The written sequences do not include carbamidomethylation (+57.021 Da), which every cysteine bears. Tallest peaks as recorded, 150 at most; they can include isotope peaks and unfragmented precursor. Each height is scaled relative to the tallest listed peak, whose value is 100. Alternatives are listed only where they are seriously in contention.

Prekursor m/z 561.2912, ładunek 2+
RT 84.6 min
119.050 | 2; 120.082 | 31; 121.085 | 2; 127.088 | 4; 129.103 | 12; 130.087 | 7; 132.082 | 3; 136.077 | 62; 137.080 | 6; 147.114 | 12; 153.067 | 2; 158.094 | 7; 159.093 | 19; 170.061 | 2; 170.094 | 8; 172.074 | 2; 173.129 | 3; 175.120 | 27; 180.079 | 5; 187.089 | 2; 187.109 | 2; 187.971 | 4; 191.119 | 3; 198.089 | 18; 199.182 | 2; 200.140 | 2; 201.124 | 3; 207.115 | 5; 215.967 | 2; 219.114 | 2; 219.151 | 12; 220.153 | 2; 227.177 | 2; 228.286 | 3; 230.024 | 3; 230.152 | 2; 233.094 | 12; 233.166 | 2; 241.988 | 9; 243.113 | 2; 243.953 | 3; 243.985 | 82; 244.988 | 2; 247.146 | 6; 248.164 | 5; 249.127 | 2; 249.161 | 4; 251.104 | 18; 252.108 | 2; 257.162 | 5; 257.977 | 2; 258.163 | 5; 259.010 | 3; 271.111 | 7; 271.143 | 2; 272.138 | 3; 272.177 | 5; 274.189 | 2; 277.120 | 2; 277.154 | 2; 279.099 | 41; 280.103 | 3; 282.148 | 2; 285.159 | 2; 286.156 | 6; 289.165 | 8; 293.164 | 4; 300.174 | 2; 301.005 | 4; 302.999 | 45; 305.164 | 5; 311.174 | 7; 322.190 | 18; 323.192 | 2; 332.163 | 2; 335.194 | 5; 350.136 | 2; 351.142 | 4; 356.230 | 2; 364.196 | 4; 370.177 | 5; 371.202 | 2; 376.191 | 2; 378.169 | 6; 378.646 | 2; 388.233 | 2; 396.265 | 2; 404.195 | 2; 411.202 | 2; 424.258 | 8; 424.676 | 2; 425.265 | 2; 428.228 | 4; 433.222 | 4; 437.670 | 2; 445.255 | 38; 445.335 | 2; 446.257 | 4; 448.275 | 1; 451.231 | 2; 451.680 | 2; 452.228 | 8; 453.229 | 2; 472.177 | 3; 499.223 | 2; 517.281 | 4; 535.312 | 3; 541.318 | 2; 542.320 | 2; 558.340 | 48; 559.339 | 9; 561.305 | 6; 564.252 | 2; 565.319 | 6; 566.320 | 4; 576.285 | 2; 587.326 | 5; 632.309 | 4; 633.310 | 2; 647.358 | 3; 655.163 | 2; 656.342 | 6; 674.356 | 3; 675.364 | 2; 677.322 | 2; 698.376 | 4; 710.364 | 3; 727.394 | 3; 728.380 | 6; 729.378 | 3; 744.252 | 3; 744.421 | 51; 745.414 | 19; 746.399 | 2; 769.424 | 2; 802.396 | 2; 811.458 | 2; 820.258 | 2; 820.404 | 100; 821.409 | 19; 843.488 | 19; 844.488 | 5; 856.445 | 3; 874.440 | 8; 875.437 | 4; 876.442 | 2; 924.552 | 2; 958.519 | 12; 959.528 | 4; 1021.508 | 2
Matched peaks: y1 at 175.120, y2 at 274.189, y3 at 388.233, y4 at 445.255, y5 at 558.340, y6 at 744.421, y7 at 843.488, y8 at 958.519, b2 at 279.099, b3 at 378.169, b4 at 564.252, y1-NH3 at 158.094, y2-NH3 at 257.162, y3-NH3 at 371.202, y4-NH3 at 428.228, y5-NH3 at 541.318, y6-NH3 at 727.394, y6-NH3^2+ at 364.196, a2 at 251.104, int. GNV at 271.143, int. LGN at 285.159, immonium Y at 136.077, immonium W at 159.093, immonium Y isotope at 137.080, a2 isotope at 252.108, b2 isotope at 280.103, y4 isotope at 446.257, y5 isotope at 559.339, y7 isotope at 844.488, y8 isotope at 959.528
Leading candidate: YDVWLGNVR
How sure: confident
Alternative assignments: n/a
Mods: none | Monoisotopic mass: 1120.5665 Da | Precursor mass error: +1.2 ppm | Source protein: Egg-specific protein (693022, Q17219) | Protein's organism: Bombyx mori | Neutral mass: 1120.568 Da | Termini: one end was not made by the enzyme

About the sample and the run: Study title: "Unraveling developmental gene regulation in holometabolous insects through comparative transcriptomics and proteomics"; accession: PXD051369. This one is from Bombyx mori. Conditions of this sample: material: whole animal; time: egg, freshly laid (white); stage: egg. Proteins were subjected to digestion with trypsin. Setup: Orbitrap Exploris 480, HCD.